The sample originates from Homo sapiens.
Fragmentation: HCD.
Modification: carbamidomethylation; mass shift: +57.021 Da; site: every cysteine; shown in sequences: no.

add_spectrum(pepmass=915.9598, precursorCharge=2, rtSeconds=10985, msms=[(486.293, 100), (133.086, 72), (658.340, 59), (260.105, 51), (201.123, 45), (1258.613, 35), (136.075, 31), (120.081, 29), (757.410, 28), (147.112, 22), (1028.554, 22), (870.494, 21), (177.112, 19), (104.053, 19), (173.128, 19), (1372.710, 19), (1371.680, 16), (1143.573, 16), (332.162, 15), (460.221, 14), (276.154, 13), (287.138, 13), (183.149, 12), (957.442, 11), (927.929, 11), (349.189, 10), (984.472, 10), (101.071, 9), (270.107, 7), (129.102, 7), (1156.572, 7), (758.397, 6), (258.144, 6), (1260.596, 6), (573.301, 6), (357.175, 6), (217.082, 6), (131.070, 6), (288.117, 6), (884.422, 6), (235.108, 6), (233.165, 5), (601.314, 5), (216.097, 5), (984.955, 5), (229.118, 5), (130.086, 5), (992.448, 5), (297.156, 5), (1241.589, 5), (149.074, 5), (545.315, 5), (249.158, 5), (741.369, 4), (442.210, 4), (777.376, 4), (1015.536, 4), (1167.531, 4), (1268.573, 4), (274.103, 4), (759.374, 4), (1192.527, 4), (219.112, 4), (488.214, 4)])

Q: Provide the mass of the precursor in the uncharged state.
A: 1829.905 Da, i.e. (m/z − 1.00728) × 2.

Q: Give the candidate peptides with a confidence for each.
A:
1. SLMQLDDGTLVGDPLEK (almost certain)

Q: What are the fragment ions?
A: 101.071 (imm Q), 104.053 (imm M), 129.102 (y1-H2O), 130.086 (y1-NH3), 147.112 (y1), 173.128 (a2), 201.123 (b2), 229.118 (internal LD), 258.144 (y2-H2O), 260.105 (internal MQ), 270.107 (internal GDP), 274.103 (internal DGT), 276.154 (y2), 332.162 (b3), 357.175 (internal QLD), 442.210 (b4-H2O), 460.221 (b4), 486.293 (y4), 488.214 (internal MQLD), 573.301 (b5), 601.314 (y5), 658.340 (y6), 741.369 (y14-H2O 2+), 757.410 (y7), 870.494 (y8), 1028.554 (y10), 1143.573 (y11), 1156.572 (b11-NH3), 1241.589 (y12-NH3), 1258.613 (y12), 1371.680 (y13)

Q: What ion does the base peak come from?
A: Peak m/z 486.293 -> y4: the last 4 residues (PLEK), charge 1+.

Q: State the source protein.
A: Endoplasmic reticulum transmembrane helix translocase (ATP13A1, Q9HD20), residues 576 to 592.

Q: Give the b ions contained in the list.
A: b2, b3, b4 and b5.